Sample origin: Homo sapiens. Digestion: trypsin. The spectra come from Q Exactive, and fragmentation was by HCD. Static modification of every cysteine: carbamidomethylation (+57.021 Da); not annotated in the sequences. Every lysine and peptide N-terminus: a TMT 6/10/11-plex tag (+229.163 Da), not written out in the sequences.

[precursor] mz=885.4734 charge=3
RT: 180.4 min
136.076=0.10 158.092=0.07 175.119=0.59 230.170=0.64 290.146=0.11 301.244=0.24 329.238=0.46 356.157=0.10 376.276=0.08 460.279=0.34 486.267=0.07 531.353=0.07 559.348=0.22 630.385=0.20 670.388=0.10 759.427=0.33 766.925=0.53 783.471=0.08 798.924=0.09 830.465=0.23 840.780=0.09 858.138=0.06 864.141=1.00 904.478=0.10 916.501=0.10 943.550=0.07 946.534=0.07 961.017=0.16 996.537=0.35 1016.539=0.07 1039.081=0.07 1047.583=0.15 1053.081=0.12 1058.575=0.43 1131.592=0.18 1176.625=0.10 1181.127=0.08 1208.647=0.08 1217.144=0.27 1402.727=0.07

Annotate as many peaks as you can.
m/z 175.119: y1 +R
m/z 290.146: y2 +D
m/z 798.924: y13(2+)
m/z 329.238: b1 +V
m/z 460.279: b2 +M
m/z 559.348: b3 +V
m/z 630.385: b4 +A
m/z 759.427: b5 +E
m/z 830.465: b6 +A
m/z 943.550: b7 +L
m/z 1058.575: b8 +D
m/z 904.478: b14(2+)
m/z 961.017: b15(2+) +L
m/z 996.537: b16(2+) +A
m/z 1053.081: b17(2+) +I
m/z 158.092: y1-NH3
m/z 486.267: y4-CH4SO
m/z 670.388: y6-CH4SO
m/z 783.471: y7-CH4SO
m/z 946.534: y8-CH4SO
m/z 1047.583: y9-CH4SO
m/z 1176.625: y10-CH4SO
m/z 766.925: y13-CH4SO(2+)
m/z 301.244: a1
m/z 531.353: a3
m/z 864.141: prec-CH4SO(3+)
m/z 136.076: immonium Y
m/z 230.170: cleaved tag

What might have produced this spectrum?
VMVAEALDISRETYLAILM[Oxidation]DR
Confidence in the match: near certain, 99%

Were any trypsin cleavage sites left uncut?
The enzyme failed to cut after R11, giving a count of 1.

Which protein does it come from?
Succinate--CoA ligase [GDP-forming] subunit beta, mitochondrial (SUCLG2, Q96I99), residues 140 to 160.